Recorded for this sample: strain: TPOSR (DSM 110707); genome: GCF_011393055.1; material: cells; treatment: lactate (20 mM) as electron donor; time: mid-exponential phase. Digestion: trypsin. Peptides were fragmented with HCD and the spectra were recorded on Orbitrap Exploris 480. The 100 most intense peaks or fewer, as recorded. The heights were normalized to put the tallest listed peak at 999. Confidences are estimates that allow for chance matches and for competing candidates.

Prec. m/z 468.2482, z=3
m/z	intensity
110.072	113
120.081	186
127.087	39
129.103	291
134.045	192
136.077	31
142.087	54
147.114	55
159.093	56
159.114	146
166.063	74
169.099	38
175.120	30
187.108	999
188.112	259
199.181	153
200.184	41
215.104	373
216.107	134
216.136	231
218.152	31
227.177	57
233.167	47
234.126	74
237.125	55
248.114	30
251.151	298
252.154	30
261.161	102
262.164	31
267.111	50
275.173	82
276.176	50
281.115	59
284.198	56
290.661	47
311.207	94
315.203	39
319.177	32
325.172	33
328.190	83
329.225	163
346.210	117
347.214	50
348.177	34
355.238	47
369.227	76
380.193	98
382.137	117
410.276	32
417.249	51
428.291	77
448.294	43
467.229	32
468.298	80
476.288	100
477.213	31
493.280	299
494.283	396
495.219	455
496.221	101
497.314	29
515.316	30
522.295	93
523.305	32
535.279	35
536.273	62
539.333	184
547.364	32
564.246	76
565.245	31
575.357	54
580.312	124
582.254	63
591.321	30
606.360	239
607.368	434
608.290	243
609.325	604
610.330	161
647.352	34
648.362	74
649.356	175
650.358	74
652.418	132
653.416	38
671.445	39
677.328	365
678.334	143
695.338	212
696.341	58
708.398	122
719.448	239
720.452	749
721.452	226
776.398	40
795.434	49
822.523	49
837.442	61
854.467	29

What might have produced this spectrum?
IHEDLSVSKLFD
Estimated probability: 99%
Other possibilities: none in contention

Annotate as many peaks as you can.
- y1, 134.045
- y2, 281.115
- y4, 522.295
- y5, 609.325
- y6, 708.398
- y7, 795.434
- b2, 251.151
- b3, 380.193
- b4, 495.219
- b4(2+), 248.114
- b6, 695.338
- b6(2+), 348.177
- y5-H2O, 591.321
- b4-H2O, 477.213
- b6-H2O, 677.328
- b7-H2O, 776.398
- a4, 467.229
- internal-VSK, 315.203
- internal-HED, 382.137
- internal-VSKL, 428.291
- internal-SKLF, 476.288
- H immonium, 110.072
- F immonium, 120.081
- b2 iso1, 252.154
- b4 iso1, 496.221
- y5 iso1, 610.330
- b6-H2O iso1, 678.334
- b6 iso1, 696.341
Probable co-eluting peptide: DVLIFAGAK [z=2] - y1 147.114, b2 215.104, y2 218.152, y3 275.173, b3 328.190, y4 346.210, y5 493.280, y6 606.360, y7 719.448